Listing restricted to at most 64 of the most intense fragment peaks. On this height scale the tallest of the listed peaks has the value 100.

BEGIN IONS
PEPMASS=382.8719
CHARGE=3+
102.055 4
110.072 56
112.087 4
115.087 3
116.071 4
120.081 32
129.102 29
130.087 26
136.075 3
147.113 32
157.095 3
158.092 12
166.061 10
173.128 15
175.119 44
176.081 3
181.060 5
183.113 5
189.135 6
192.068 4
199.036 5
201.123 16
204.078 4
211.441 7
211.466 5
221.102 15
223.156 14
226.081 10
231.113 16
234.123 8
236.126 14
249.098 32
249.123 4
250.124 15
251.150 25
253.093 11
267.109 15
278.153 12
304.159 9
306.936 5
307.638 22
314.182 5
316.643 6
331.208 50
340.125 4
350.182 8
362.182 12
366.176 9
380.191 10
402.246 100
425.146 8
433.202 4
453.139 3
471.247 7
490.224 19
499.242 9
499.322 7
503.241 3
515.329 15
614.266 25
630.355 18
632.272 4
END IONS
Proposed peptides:
1. EHIHDIAGVR (99%)
Mods: none | Precursor error: -0.2 ppm | Matched intensity: 61% | Cleavages seen: 7 of 9 | Protein: GTP pyrophosphokinase YwaC (ywaC, P39583) | Protein positions: 83-92 | Measured neutral mass: 1145.594 Da
Annotated peaks:
y1	175.119
y3	331.208
y4	402.246
y5	515.329
y6	630.355
b2	267.109
b3	380.191
b5	632.272
b5++	316.643
y1-NH3	158.092
y3-NH3	314.182
b2-H2O	249.098
b3-H2O	362.182
b4-H2O	499.242
b4-H2O++	250.124
b5-H2O	614.266
b5-H2O++	307.638
a1	102.055
internal-GV-CO	129.102
internal-GV	157.095
internal-HI-CO	223.156
internal-HI	251.150
internal-HD	253.093
internal-IHD	366.176
immonium H	110.072
immonium R-NH3	112.087

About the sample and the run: Source species: Bacillus subtilis subsp. subtilis str. 168. The sample: strain: 168. For digestion, trypsin was used. Recorded on Q Exactive.